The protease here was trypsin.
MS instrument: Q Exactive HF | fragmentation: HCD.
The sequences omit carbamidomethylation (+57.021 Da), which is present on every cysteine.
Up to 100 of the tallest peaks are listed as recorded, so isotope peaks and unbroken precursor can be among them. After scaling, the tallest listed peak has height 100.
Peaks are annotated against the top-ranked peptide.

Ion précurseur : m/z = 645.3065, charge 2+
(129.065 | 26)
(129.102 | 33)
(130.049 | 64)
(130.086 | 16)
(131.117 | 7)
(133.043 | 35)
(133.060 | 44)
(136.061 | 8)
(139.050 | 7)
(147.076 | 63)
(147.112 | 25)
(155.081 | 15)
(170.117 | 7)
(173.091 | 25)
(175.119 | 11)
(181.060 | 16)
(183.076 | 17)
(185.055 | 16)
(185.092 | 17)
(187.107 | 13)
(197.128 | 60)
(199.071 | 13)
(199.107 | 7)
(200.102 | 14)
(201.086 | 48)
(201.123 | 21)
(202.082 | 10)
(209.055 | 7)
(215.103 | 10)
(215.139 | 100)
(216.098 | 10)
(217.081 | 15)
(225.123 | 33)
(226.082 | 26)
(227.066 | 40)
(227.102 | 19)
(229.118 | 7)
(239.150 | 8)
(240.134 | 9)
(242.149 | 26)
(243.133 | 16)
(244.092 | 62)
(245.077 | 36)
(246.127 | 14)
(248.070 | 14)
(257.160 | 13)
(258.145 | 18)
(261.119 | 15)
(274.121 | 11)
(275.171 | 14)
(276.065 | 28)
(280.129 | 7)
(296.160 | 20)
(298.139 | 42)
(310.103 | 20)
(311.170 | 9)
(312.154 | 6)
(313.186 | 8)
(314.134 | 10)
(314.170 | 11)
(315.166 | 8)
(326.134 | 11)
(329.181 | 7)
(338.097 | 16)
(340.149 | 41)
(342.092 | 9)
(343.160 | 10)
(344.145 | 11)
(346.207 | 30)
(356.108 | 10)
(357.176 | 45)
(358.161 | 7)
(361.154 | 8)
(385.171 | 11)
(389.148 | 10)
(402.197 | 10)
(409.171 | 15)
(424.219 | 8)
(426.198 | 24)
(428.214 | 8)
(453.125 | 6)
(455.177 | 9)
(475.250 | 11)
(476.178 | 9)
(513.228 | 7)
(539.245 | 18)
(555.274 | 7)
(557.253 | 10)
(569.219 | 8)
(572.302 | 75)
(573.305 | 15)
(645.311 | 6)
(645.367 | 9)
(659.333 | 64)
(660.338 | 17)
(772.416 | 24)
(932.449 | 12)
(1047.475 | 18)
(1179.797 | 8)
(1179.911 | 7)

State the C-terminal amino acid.
K = lysine.

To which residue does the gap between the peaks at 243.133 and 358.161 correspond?
That is a gap of 115.028, so it matches aspartate (D) (residue mass 115.027).

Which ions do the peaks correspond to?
[(147.112, "y1 +K"), (275.171, "y2 +Q"), (346.207, "y3 +A"), (475.250, "y4 +E"), (572.302, "y5 +P"), (659.333, "y6 +S"), (772.416, "y7 +L"), (932.449, "y8 +C"), (1047.475, "y9 +D"), (243.133, "b2 +EI"), (358.161, "b3 +D"), (129.102, "y1-H2O"), (130.086, "y1-NH3"), (257.160, "y2-H2O"), (258.145, "y2-NH3"), (329.181, "y3-NH3"), (555.274, "y5-NH3"), (225.123, "b2-H2O"), (340.149, "b3-H2O"), (215.139, "a2"), (280.129, "internal PEA-H2O"), (298.139, "internal PEA"), (314.134, "internal SPE"), (361.154, "internal CLS"), (385.171, "internal SPEA"), (389.148, "internal IDC"), (426.198, "internal PEAQ"), (476.178, "internal DCLS"), (133.043, "imm. C(cam)"), (573.305, "y5 M+1"), (660.338, "y6 M+1")]

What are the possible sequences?
- EIDCLSPEAQK, 0.99

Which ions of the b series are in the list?
b2 and b3.

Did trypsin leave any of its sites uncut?
No, none.